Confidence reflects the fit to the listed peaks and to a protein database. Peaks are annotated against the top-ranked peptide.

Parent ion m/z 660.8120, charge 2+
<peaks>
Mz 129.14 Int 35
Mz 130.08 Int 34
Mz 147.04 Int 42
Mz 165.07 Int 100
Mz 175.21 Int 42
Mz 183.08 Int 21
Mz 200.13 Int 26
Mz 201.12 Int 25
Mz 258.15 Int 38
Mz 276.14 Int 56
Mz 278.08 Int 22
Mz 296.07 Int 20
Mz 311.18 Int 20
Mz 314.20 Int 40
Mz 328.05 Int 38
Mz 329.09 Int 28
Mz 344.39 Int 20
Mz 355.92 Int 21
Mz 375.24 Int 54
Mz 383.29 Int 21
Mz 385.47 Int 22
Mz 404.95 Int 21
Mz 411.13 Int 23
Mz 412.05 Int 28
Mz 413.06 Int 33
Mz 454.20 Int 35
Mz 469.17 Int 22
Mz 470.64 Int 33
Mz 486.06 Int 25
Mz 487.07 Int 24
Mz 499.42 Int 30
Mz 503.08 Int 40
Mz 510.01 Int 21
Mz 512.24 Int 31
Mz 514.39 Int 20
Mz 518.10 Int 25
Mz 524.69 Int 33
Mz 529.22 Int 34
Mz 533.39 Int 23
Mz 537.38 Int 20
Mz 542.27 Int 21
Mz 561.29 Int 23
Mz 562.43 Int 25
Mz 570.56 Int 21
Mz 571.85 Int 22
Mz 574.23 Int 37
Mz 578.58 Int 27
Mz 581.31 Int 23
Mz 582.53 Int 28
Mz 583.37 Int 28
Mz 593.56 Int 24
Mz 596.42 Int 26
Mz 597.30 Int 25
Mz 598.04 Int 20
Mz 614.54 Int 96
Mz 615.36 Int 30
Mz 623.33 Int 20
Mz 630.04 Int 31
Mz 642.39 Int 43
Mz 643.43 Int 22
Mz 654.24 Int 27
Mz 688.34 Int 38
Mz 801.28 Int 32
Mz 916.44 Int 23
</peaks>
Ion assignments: 129.14 [y(1)-18], 147.04 [y(1)], 258.15 [b(2)-18 or y(2)-18], 276.14 [y(2) or b(2)], 375.24 [y(3)], 404.95 [b(3)], 503.08 [y(4) or b(4)-17], 574.23 [y(5)], 688.34 [y(6)], 801.28 [y(7)], 916.44 [y(8)]
Best match: M(ox)QEDLNAQVEK (very strong)
PTMs: oxidation on M1 | Chemical formula: C53H89N15O22S | Mass error: +5.1 ppm | Explained intensity: 21% | Cleavages seen: 6 of 10 | Protein: Selenoprotein S (Selenos, Q8VHV8) | Position in protein: 89-99 | Measured neutral mass: 1319.609 Da | Order not shown by the fragments: M1-E3, A7-Q8, V9-E10

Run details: Source species: Rattus norvegicus. Conditions of this sample: strain: Sprague Dawley; material: ventral tegmental area tissue; extract: RIPA lysate, SDS-PAGE in-gel trypsin digest. Instrument: Orbitrap Fusion Lumos. Fragment m/z values are accurate only to about 0.5.